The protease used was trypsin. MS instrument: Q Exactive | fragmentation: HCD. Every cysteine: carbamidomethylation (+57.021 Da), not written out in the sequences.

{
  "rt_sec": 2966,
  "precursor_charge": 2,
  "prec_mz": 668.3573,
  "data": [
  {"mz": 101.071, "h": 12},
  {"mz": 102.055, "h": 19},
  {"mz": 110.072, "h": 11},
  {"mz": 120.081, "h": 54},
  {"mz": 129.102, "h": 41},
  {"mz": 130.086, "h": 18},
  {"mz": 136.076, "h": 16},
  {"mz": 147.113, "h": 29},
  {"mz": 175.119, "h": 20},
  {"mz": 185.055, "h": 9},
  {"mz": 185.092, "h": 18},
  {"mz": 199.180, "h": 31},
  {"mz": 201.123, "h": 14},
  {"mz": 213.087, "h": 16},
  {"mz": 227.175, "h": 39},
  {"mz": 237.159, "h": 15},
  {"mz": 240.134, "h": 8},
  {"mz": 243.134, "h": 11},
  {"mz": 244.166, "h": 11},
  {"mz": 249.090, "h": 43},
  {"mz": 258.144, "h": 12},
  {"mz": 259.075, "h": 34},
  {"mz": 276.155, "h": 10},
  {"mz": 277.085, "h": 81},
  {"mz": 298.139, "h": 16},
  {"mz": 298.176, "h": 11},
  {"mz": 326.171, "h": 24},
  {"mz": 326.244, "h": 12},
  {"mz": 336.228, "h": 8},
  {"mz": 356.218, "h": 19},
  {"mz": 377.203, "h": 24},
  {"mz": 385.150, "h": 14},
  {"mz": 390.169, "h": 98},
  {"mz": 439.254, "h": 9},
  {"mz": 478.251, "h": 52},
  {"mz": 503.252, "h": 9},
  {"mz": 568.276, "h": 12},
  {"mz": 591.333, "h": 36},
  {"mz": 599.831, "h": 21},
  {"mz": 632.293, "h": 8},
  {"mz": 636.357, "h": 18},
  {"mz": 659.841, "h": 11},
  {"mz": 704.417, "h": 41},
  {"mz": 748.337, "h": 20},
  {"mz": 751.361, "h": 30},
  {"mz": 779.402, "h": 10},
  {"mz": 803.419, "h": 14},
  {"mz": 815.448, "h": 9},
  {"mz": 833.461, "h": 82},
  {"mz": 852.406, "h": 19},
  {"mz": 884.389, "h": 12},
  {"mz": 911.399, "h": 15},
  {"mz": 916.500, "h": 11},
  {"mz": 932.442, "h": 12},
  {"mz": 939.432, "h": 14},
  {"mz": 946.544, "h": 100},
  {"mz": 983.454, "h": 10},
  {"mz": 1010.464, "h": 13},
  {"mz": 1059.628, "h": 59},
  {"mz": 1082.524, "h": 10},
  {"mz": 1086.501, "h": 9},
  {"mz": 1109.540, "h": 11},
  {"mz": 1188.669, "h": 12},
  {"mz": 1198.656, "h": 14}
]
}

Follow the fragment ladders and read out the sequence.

Precursor m/z 668.3573 at 2+ works out to 1334.700 Da neutral mass.

y series, C-terminal residue first, counted from water plus a proton (19.018):
y1 147.113: +128.095 = K
y2 276.155: +129.042 = E
y3 377.203: +101.048 = T
y4 478.251: +101.048 = T
y5 591.333: +113.082 = L/I
y6 704.417: +113.084 = L/I
y7 833.461: +129.044 = E
y8 946.544: +113.083 = L/I
y9 1059.628: +113.084 = L/I
y10 1188.669: +129.041 = a gap consistent with E
Last y ion to whole peptide (MH+): 147.04 = M(+15.99)

The b ions, taken from the N-terminus, build up from a proton (1.007):
b2 277.085: +276.078 = a mass that would fit E + M(+15.99)
b3 390.169: +113.084 = L/I
b4 503.252: +113.083 = L/I
b5 632.293: +129.041 = E

The steps fix M[+15.9949][gap 129.041]LLELLTTEK, where a mass stands for residues that they leave open. Mass does not tell L from I, so L stands for either.

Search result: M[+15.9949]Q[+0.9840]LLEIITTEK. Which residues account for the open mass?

- Q[+0.9840]: calculated 129.043, observed 129.041
The peptide's calculated mass is 1334.700 Da.

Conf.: high, 99%
Labelled peaks:
- y8, 946.544
- b3, 390.169
- y7, 833.461
- b2, 277.085
- y9, 1059.628
- y4, 478.251
- a2, 249.090
- y6, 704.417
- y1-H2O, 129.102
- int(LL), 227.175
- y5, 591.333
- b2-H2O, 259.075
- int(LL-CO), 199.180
- y1, 147.113
- y3, 377.203
- b3-CH4SO, 326.171
- int(Q[+0.9840]LL), 356.218
- Imm-E, 102.055
- y1-NH3, 130.086
- precursor-CH4SO^2, 636.357
- b2-CH4SO, 213.087
- y2-H2O, 258.144
- y10, 1188.669
- int(Q[+0.9840]L), 243.134
- precursor-NH3^2, 659.841
- y2, 276.155
- b4, 503.252
- y7-H2O, 815.448
- b4-CH4SO, 439.254
- b5, 632.293